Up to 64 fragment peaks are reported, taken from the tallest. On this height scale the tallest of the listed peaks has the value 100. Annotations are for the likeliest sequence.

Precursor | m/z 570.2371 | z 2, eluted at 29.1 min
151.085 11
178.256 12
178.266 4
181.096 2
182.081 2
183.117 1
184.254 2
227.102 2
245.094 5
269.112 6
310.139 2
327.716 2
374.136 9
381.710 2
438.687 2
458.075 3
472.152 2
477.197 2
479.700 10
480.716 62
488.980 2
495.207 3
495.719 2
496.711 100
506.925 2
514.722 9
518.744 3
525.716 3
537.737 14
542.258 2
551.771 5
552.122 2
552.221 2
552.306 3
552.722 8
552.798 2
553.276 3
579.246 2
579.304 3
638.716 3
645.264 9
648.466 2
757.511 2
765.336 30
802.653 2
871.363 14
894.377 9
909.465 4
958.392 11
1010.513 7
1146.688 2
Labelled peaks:
m/z 182.081: y1 +Y
m/z 269.112: y2 +S
m/z 495.207: y4 +PE
m/z 645.264: b5
m/z 871.363: b7 +PE
m/z 958.392: b8 +S
m/z 479.700: b8++
m/z 477.197: y4-H2O
ID: RPM[Oxidation]DEPESY
Probability: 90%
Other possibilities: none close
Chemical formula: C47H70N12O19S | Calculated monoisotopic mass: 1138.4601 Da | Precursor mass error: -0.4 ppm | Intensity explained: 14% | Bond coverage: 3 of 8 | Protein: Procollagen galactosyltransferase 2 (COLGALT2, Q8IYK4) | Position in protein: 119-127

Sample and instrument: Material from Homo sapiens was analysed. Recorded for this sample: material: brain tumor tissue; clinical group: medulloblastoma; extract: HLA class I immunoprecipitation (W6/32). Data were acquired on peptides that had not been treated with a protease. MS instrument: Orbitrap Fusion Lumos | fragmentation: CID.